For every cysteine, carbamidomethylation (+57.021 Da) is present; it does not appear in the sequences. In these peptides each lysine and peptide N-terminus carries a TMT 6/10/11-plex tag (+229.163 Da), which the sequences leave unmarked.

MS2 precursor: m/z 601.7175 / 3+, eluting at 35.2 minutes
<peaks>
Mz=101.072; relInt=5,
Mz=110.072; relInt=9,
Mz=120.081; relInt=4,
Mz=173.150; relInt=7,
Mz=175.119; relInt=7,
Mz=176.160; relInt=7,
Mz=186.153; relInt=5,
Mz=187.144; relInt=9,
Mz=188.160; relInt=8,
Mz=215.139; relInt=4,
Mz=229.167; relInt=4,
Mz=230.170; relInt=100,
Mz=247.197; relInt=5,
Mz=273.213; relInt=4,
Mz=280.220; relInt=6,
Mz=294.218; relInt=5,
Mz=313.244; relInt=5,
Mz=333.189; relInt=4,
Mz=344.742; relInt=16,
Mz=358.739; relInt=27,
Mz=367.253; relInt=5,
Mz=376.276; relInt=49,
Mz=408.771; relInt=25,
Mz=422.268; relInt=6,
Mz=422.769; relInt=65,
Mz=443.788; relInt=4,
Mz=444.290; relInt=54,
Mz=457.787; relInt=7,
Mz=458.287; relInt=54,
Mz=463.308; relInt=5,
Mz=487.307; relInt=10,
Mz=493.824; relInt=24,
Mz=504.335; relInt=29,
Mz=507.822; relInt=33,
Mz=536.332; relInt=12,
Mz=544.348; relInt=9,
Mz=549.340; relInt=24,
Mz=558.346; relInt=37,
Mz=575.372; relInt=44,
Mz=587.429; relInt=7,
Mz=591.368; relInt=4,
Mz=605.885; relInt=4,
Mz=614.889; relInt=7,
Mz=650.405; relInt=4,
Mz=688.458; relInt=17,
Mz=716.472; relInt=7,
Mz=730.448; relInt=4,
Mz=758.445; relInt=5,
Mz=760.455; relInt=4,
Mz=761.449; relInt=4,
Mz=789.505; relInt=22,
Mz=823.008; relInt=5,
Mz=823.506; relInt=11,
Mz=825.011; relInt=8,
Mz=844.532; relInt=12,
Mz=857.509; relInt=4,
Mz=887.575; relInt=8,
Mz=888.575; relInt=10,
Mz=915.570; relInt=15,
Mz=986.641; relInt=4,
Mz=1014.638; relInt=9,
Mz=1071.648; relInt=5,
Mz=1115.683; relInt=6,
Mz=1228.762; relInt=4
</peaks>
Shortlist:
#1 KEQAVTLAQK (99%)
Molecular formula: C72[13C]12H146N17[15N]3O22
Intensity explained: 68%
Backbone bonds with an ion: 9 of 9
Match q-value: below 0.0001
Measured neutral mass: 1802.131 Da
Interpreted peaks:
- immonium Q, 101.072
- int(TL-28), 187.144
- int(TL), 215.139
- whole tag, 230.170
- b1(2+), 294.218
- b2(2+), 358.739
- y1, 376.276
- b3(2+), 422.769
- b4(2+), 458.287
- y2-17, 487.307
- y2, 504.335
- b5(2+), 507.822
- b6-18(2+), 549.340
- b6(2+), 558.346
- y3, 575.372
- b1, 587.429
- b7-18(2+), 605.885
- b7(2+), 614.889
- b8(2+), 650.405
- y4, 688.458
- b2, 716.472
- y5, 789.505
- b3, 844.532
- a4, 887.575
- y6, 888.575
- b4, 915.570
- a5, 986.641
- b5, 1014.638
- b6, 1115.683
- b7, 1228.762

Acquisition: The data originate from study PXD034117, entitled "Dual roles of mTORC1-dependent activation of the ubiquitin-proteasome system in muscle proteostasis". The sample is from Mus musculus. Experimental condition: material: skeletal muscle. Protease used: trypsin. Data acquired on Q Exactive HF.